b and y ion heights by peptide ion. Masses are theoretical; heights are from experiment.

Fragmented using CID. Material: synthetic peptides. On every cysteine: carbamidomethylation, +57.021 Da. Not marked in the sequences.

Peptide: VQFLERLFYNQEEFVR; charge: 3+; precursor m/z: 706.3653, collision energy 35
<peaks>
945.48, 100 y14++
871.95, 15 y13++
815.40, 7 y12++
679.34, 6 y5
1084.51, 6 y8
228.13, 5 b2
542.76, 5 y8++
921.44, 5 y7
550.30, 5 y4
784.40, 4 b12++
922.45, 4 b14++
598.83, 4 b9++
719.88, 4 b11++
807.40, 4 y6
1033.58, 4 b8
517.30, 4 b8++
971.99, 3 b15++
886.51, 3 b7
655.85, 3 b10++
375.20, 2 b3
616.29, 2 y9++
848.92, 2 b13++
421.26, 2 y3
461.22, 2 y7++
1009.51, 2 y15++
1196.65, 2 b9
443.76, 1 b7++
211.13, 1 y3++
750.88, 1 y11++
1231.57, 1 y9
773.43, 1 b6
488.29, 1 b4
672.83, 1 y10++
404.20, 1 y6++
274.19, 1 y2
1310.69, 1 b10
387.22, 1 b6++
1438.75, 1 b11
1344.66, 1 y10
340.17, 1 y5++
</peaks>

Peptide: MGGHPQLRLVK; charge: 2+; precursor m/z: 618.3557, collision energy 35
<peaks>
853.56, 100 y7
545.30, 79 b10++
495.77, 55 b9++
495.81, 55 y8++
383.15, 35 b4
1089.60, 15 b10
552.84, 10 y10++
439.23, 10 b8++
524.32, 9 y9++
990.53, 8 b9
990.62, 8 y8
515.37, 8 y4
721.35, 6 b7
480.20, 5 b5
877.45, 5 b8
427.28, 4 y7++
756.51, 4 y6
628.45, 4 y5
246.09, 3 b3
246.18, 3 y2
359.27, 3 y3
1104.66, 1 y10
1047.64, 1 y9
361.18, 1 b7++
189.07, 1 b2
240.60, 1 b5++
</peaks>

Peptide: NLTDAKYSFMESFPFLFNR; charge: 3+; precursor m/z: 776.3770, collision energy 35
<peaks>
793.44, 100 y6
767.85, 73 b13++
694.31, 47 b12++
761.36, 30 y12++
1040.50, 25 b9
946.45, 23 b16++
397.22, 18 y6++
696.38, 15 y5
999.97, 13 y16++
893.44, 12 b8
940.50, 11 y7
942.46, 11 y15++
650.80, 11 b11++
842.90, 9 y13++
1027.54, 9 y8
436.23, 8 y3
549.31, 8 y4
643.34, 8 b6
644.31, 6 y10++
586.28, 5 b10++
470.76, 5 y7++
1534.69, 5 b13
578.79, 4 y9++
515.25, 4 b5
1019.98, 4 b17++
289.16, 4 y2
514.27, 3 y8++
444.21, 3 b4
1387.62, 3 b12
1156.58, 2 y9
1300.59, 2 b11
1171.55, 2 b10
329.18, 2 b3
447.22, 2 b8++
228.13, 1 b2
348.70, 1 y5++
1891.89, 1 b16
1631.74, 1 b14
1287.62, 1 y10
275.16, 1 y4++
</peaks>

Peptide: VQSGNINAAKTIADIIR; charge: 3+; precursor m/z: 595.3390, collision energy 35
<peaks>
778.94, 100 y15++
228.13, 7 b2
587.35, 6 y5
735.43, 5 y14++
842.97, 3 y16++
401.25, 2 y7++
401.29, 2 y3
801.48, 1 y7
516.31, 1 y4
706.91, 1 y13++
700.44, 1 y6
649.89, 1 y12++
315.17, 1 b3
692.36, 1 b14++
500.81, 1 y9++
536.33, 1 y10++
465.29, 1 y8++
542.79, 1 b11++
855.43, 1 b9
634.85, 1 b13++
784.39, 1 b8
486.23, 1 b5
1000.61, 1 y9
288.20, 1 y2
929.58, 1 y8
713.36, 1 b7
983.53, 1 b10
805.45, 1 b16++
372.19, 1 b4
492.27, 1 b10++
748.91, 1 b15++
175.12, 1 y1
593.35, 1 y11++
350.72, 1 y6++
1084.57, 1 b11
1298.78, 1 y12
1071.65, 1 y10
1185.69, 1 y11
201.15, 1 y3++
599.31, 1 b6
599.33, 1 b12++
1383.72, 1 b14
294.18, 1 y5++
258.66, 1 y4++
1412.82, 1 y13
1197.66, 1 b12
1268.70, 1 b13
</peaks>